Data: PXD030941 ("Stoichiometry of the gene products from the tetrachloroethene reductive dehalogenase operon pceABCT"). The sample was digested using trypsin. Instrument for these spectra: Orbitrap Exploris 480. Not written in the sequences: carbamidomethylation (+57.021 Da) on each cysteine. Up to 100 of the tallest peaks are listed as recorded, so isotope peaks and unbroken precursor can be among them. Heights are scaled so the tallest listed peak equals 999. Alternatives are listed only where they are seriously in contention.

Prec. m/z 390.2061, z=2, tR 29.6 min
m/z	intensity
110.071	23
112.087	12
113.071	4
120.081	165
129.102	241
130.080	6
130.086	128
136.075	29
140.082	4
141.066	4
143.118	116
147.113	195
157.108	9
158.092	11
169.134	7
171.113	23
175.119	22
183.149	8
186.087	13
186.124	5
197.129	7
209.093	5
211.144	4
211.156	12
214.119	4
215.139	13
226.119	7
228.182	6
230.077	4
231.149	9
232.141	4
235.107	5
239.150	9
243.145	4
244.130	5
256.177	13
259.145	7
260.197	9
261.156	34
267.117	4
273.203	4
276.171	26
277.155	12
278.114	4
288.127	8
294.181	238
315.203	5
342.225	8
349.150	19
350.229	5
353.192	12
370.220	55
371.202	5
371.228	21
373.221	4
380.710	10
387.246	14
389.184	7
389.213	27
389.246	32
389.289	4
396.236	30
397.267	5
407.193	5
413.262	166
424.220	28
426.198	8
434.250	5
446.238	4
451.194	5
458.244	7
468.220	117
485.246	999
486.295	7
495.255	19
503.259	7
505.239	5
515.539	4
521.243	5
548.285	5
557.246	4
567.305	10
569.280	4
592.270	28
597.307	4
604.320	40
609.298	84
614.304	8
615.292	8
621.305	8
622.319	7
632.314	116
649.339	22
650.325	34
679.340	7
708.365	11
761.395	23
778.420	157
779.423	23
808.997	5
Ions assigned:
m/z 147.113: y1 +K
m/z 261.156: y2 +N
m/z 424.220: y3 +Y
m/z 495.255: y4 +A
m/z 609.298: y5 +N
m/z 708.365: y6 +V
m/z 171.113: b2 +AV
m/z 129.102: y1-H2O
m/z 130.086: y1-NH3
m/z 243.145: y2-H2O
m/z 244.130: y2-NH3
m/z 407.193: y3-NH3
m/z 592.270: y5-NH3
m/z 615.292: b6-H2O
m/z 143.118: a2
m/z 349.150: internal-NAY
m/z 136.075: imm Y
Candidate: AVNAYNK - almost certain, 99%
PTMs: none; Monoisotopic mass: 778.3974 Da; Precursor mass error: +0.4 ppm; Share of listed intensity explained: 26%; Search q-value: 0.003; Residues whose order the peaks leave open: none